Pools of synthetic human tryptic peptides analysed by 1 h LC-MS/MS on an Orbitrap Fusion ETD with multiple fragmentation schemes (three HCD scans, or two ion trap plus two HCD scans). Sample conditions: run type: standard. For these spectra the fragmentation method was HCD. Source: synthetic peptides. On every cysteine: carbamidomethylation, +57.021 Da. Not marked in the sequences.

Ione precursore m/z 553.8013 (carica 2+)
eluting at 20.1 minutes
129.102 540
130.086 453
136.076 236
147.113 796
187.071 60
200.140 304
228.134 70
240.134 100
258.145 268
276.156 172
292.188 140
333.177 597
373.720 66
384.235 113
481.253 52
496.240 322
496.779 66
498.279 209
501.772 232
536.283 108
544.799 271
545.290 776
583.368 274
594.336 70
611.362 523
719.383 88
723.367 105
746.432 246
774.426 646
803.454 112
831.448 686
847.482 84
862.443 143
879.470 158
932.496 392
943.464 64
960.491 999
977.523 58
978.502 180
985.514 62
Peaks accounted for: y1 +K at 147.113, y2 +E at 276.156, y3 +G at 333.177, y4 +Y at 496.240, y6 +NI at 723.367, y7 +R at 879.470, y8++ +I at 496.779, b2 +NI at 228.134, b3 +R at 384.235, b4 +N at 498.279, b5 +I at 611.362, b6 +Y at 774.426, b7 +G at 831.448, b8 +E at 960.491, y1-H2O at 129.102, y1-NH3 at 130.086, y2-H2O at 258.145, y7-NH3 at 862.443, b4-NH3 at 481.253, b5-NH3 at 594.336, b8-NH3 at 943.464, a2 at 200.140, a5 at 583.368, a6 at 746.432, a7 at 803.454, a8 at 932.496, prec-H2O++ at 544.799, prec-NH3++ at 545.290, int(GE) at 187.071, immonium Y at 136.076
Matches: {"NIRNIYGEK": "near certain, 99%"}
Modifications: none
Molecular formula: C48H79N15O15
Precursor error: +0.0 ppm
Measured neutral mass: 1105.588 Da